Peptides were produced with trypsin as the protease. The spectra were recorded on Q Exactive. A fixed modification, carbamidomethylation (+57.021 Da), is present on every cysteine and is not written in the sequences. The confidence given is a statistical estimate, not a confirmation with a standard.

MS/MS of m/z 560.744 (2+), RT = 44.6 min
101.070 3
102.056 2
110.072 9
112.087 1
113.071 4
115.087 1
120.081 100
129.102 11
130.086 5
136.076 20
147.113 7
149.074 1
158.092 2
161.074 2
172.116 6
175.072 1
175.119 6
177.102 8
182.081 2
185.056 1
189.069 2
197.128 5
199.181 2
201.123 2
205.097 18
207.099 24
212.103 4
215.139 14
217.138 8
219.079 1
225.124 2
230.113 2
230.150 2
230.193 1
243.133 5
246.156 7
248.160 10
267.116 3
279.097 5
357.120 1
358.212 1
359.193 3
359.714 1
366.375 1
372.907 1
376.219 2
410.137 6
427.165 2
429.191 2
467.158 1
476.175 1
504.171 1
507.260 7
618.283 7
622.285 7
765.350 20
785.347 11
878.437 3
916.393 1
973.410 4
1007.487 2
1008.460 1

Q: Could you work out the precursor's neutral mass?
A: The calculation (m/z − 1.00728) × 2 returns 1119.473 Da.

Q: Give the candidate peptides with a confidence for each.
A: FGMYDMQTK
Estimated confidence: very high

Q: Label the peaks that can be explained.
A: {"immonium Q": 101.070, "immonium F": 120.081, "y(1)-H2O": 129.102, "y(1)-NH3": 130.086, "immonium Y": 136.076, "y(1)": 147.113, "int GM-CO": 161.074, "a(2)": 177.102, "int GM": 189.069, "b(2)": 205.097, "int QT-H2O": 212.103, "int QT": 230.113, "y(2)-H2O": 230.150, "y(2)": 248.160, "int YD": 279.097, "y(3)-H2O": 358.212, "y(3)-NH3": 359.193, "y(3)": 376.219, "int MYD": 410.137, "int GMYD": 467.158, "y(4)": 507.260, "y(5)": 622.285, "y(6)": 785.347, "y(7)": 916.393, "y(8)": 973.410}